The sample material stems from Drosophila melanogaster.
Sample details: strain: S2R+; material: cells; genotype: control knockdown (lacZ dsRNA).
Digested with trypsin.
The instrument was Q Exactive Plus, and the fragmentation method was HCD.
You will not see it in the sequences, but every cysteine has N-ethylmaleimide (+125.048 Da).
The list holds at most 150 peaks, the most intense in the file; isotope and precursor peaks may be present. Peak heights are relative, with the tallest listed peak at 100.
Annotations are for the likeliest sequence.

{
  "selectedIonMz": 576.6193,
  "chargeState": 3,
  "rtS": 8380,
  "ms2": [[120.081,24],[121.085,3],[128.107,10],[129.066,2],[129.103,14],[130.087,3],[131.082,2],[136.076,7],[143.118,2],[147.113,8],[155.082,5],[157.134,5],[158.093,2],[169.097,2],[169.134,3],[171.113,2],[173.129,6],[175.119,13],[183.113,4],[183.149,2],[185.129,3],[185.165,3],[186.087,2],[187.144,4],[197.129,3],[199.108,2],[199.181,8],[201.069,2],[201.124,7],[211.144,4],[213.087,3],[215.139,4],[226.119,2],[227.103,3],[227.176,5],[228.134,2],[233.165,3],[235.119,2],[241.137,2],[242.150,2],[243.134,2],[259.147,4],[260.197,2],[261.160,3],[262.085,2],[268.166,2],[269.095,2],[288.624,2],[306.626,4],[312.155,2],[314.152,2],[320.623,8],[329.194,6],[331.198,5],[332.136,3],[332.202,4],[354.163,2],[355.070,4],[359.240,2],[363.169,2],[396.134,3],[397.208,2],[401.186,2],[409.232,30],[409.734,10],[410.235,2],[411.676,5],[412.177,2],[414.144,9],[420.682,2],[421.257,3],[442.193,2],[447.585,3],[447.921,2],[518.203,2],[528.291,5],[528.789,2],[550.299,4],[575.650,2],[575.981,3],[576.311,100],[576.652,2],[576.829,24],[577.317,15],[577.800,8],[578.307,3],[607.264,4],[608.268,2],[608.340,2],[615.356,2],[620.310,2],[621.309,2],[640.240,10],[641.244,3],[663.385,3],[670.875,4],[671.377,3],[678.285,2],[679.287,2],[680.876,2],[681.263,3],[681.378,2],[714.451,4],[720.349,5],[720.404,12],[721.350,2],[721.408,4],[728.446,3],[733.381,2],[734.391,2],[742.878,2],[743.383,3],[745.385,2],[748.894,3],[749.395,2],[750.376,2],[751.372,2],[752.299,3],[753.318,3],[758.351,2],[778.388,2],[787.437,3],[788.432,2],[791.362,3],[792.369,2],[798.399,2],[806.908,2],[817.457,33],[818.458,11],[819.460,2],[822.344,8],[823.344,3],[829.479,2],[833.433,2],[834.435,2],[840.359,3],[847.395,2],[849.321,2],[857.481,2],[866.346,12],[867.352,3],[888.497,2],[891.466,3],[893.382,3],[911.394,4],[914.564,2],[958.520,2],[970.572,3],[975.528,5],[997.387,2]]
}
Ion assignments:
- imm F, 120.081
- imm F isotope, 121.085
- internal GL-CO, 143.118
- internal PG, 155.082
- y1-NH3, 158.093
- internal AP, 169.097
- internal GL, 171.113
- internal IS-CO, 173.129
- y1, 175.119
- internal IS-H2O, 183.113
- internal PE-CO, 199.108
- internal IS, 201.124
- internal EI-CO, 215.139
- internal APG, 226.119
- internal PE, 227.103
- internal EI, 243.134
- internal PGL, 268.166
- b5++, 320.623
- b3-H2O, 396.134
- internal PGLE, 397.208
- y7++, 409.232
- y7++ isotope, 409.734
- y7++ 2nd isotope, 410.235
- b7-H2O++, 411.676
- b7-H2O++ isotope, 412.177
- b3, 414.144
- b7++, 420.682
- y3, 421.257
- y4, 550.299
- b5, 640.240
- b5 isotope, 641.244
- y5, 663.385
- y6, 720.404
- y6 isotope, 721.408
- b6, 753.318
- y7, 817.457
- y7 isotope, 818.458
- y7 2nd isotope, 819.460
- b7-H2O, 822.344
- b7-H2O isotope, 823.344
- b7, 840.359
- b8-CH4SO, 847.395
- y8, 888.497
- b8-H2O, 893.382
- b8, 911.394
- y9, 975.528
Top hit: HEM[+15.9949]PEISAPGLEFVR
Probability correct: 99%
Lower-ranked matches: none
Mods: oxidation on M3; Formula: C76H118N20O24S; Theoretical neutral mass: 1726.8349 Da; Precursor mass error: +0.7 ppm; Intensity explained: 38%; Residues the ladder does not order: H1-M3, P4-E5, F13-V14